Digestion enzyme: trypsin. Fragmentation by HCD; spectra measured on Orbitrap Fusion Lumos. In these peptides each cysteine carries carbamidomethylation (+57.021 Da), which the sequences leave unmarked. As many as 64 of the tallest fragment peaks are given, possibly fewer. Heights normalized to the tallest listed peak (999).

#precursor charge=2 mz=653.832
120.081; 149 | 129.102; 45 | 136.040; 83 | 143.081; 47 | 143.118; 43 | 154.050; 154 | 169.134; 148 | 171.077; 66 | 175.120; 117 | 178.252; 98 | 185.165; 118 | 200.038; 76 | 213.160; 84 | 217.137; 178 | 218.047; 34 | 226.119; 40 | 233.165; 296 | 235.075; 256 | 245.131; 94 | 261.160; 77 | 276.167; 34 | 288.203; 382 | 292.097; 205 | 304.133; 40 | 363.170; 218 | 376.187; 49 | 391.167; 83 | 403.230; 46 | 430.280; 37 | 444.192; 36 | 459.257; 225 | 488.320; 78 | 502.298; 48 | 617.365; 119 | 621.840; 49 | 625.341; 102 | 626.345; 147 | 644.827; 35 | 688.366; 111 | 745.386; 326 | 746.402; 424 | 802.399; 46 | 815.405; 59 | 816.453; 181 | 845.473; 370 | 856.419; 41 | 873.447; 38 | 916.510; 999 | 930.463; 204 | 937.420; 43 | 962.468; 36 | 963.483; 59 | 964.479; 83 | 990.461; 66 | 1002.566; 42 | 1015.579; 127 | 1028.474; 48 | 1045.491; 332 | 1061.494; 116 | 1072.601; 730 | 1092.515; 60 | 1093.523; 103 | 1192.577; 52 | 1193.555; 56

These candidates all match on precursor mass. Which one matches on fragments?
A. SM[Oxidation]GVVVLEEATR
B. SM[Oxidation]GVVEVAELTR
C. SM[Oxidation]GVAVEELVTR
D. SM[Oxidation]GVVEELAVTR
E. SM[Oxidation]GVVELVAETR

C; SM[Oxidation]GVAVEELVTR.

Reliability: very likely
Annotated peaks:
  171.077 b2-64
  175.120 y1
  185.165 LV-28 internal
  213.160 LV internal
  235.075 b2
  276.167 y2
  292.097 b3
  304.133 M[Oxidation]GV internal
  363.170 a4
  391.167 b4
  444.192 b5-18
  488.320 y4
  617.365 y5
  621.840 p-64(2+)
  644.827 p-18(2+)
  746.402 y6
  845.473 y7
  916.510 y8
  1015.579 y9
  1072.601 y10